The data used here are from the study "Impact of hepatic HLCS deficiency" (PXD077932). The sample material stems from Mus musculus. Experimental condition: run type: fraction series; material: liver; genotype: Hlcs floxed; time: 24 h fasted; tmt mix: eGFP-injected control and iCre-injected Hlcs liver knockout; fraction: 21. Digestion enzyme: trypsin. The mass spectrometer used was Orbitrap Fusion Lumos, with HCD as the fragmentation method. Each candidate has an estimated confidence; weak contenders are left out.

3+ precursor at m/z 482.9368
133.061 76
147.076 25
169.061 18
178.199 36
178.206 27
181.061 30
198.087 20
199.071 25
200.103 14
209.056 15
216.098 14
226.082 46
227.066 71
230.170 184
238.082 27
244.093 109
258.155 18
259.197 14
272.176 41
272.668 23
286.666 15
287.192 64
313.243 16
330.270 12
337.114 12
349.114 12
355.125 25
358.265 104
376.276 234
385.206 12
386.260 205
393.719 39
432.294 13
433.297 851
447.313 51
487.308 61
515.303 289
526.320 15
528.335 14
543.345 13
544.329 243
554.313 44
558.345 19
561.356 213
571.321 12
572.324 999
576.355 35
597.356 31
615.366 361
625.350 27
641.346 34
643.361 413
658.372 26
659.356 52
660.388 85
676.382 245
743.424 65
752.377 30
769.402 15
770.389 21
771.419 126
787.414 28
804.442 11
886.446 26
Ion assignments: 200.103 -> int(AQ); 216.098 -> int(QN[Deamidated]-CO); 230.170 -> whole tag; 244.093 -> int(QN[Deamidated]); 259.197 -> a1; 272.668 -> y3-NH3^2+; 287.192 -> b1; 358.265 -> a2; 376.276 -> y1; 386.260 -> b2; 433.297 -> y2; 487.308 -> a3; 515.303 -> b3; 543.345 -> y3-H2O; 544.329 -> y3-NH3; 554.313 -> b4-H2O; 561.356 -> y3; 572.324 -> b4; 615.366 -> a5; 625.350 -> b5-H2O; 643.361 -> b5; 658.372 -> y4-H2O; 659.356 -> y4-NH3; 676.382 -> y4; 743.424 -> a6; 771.419 -> b6; 787.414 -> y5-NH3; 804.442 -> y5; 886.446 -> b7
Best candidate: [TMT6plex]-GVEGAQN[Deamidated]QGK[TMT6plex], 0.99
Mods: a TMT 6/10/11-plex tag on the N-terminus, deamidation on N7 and a TMT 6/10/11-plex tag on K10 | Molecular formula: C55[13C]8H105N15[15N]2O21 | Calculated monoisotopic mass: 1445.7880 Da | Precursor mass error: +0.4 ppm | Bonds covered: 9 of 9 | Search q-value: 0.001